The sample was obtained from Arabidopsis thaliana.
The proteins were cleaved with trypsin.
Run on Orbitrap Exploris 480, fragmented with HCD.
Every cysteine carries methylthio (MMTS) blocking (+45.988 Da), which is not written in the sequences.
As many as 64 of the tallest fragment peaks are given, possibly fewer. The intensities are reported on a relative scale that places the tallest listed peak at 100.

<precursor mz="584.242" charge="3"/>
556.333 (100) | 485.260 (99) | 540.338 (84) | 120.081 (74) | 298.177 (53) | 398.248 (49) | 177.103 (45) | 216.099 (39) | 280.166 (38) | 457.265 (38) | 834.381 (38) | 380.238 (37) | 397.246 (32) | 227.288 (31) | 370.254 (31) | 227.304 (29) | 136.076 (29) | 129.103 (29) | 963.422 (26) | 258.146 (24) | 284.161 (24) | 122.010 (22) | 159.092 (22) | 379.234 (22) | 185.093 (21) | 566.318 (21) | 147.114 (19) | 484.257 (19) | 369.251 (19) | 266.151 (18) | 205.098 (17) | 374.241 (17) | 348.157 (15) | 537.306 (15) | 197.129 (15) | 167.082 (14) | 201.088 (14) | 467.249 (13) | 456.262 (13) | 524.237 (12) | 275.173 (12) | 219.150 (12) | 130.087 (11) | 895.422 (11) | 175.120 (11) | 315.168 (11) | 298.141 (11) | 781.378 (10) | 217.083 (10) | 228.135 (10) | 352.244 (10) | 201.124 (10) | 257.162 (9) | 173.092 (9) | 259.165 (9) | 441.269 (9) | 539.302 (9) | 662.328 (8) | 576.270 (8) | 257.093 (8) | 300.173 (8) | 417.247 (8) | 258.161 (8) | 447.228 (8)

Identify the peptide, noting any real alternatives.
EAFVEMCNDEYVQK (confident, 99%)

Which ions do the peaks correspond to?
147.114 -> y1 +K; 275.173 -> y2 +Q; 374.241 -> y3 +V; 537.306 -> y4 +Y; 781.378 -> y6 +DE; 895.422 -> y7 +N; 201.088 -> b2 +EA; 348.157 -> b3 +F; 447.228 -> b4 +V; 576.270 -> b5 +E; 129.103 -> y1-H2O; 130.087 -> y1-NH3; 257.162 -> y2-H2O; 258.146 -> y2-NH3; 173.092 -> a2; 120.081 -> immonium F; 136.076 -> immonium Y

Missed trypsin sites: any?
There are none.

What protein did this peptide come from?
Geranylgeranyl diphosphate reductase, chloroplastic (CHLP, Q9CA67), residues 409 to 422.

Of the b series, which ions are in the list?
b2, b3, b4 and b5.

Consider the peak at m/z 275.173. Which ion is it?
You are looking at y2 at m/z 275.173, which corresponds to the last 2 residues (QK), charge 1+.